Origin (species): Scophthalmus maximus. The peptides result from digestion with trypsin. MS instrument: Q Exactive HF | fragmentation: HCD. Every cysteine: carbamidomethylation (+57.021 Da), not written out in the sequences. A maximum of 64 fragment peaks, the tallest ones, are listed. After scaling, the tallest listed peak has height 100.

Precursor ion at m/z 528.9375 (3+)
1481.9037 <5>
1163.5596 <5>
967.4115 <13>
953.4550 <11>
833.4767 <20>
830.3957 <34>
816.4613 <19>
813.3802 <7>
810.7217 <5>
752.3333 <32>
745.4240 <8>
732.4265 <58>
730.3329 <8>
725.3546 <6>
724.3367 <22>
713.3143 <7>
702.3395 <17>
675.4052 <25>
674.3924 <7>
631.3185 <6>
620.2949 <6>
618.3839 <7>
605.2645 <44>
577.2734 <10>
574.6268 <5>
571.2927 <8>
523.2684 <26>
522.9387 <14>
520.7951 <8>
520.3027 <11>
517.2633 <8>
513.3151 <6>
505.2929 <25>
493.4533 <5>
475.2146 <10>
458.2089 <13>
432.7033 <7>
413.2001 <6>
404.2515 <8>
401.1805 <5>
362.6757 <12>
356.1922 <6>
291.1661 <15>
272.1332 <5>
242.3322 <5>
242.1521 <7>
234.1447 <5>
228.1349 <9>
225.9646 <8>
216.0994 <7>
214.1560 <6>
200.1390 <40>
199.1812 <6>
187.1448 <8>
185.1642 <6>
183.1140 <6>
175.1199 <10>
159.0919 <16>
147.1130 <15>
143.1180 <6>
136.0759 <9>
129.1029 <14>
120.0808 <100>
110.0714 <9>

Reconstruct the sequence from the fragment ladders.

With a charge of 3+, the precursor at m/z 528.9375 amounts to 1583.791 Da as a neutral molecule.

Here is the y series, read from the C-terminus and starting from water plus a proton (19.018):
y1 147.1130: +128.0952 = K
y2 234.1447: +87.0317 = S
y3 291.1661: +57.0214 = G
y4 404.2515: +113.0854 = L/I
y5 505.2929: +101.0414 = T
y6 618.3839: +113.0910 = L/I
y7 675.4052: +57.0213 = G
y8 732.4265: +57.0213 = G
y9 833.4767: +101.0502 = T
Gap between the last y ion and the whole peptide (MH+): 751.32 = a gap of unknown composition

Series: b; read from: N-terminus; start: a proton (1.007):
b2 272.1332: +271.1259 = maybe D + R; order not shown
b3 401.1805: +129.0473 = E
b5 605.2645: +204.0840 = maybe F + G; order not shown
b6 752.3333: +147.0688 = F
b ion 967.4115: +215.0782 = maybe N + T, or Q + S; order not shown

From these steps alone: {271.1259}E{204.0840}FTGGLTLGSK. L is written for L/I.

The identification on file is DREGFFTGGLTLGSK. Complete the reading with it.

- DR: calculated 271.128, observed 271.1259
- GF: calculated 204.090, observed 204.0840
Its calculated mass is 1583.794 Da, and the precursor gives 1583.791.

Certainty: 99%
Peak labels: 120.0808 F immonium; 732.4265 y8; 605.2645 b5; 752.3333 b6; 523.2684 precursor-NH3(3+); 505.2929 y5; 675.4052 y7; 724.3367 a6; 833.4767 y9; 816.4613 y9-NH3; 291.1661 y3; 147.1130 y1; 129.1029 y1-H2O; 522.9387 precursor-H2O(3+); 967.4115 b9; 475.2146 b9-H2O(2+); 577.2734 a5; 228.1349 int. GGL; 404.2515 y4; 216.0994 int. TGG; 618.3839 y6; 1163.5596 b11-H2O; 234.1447 y2; 272.1332 b2; 401.1805 b3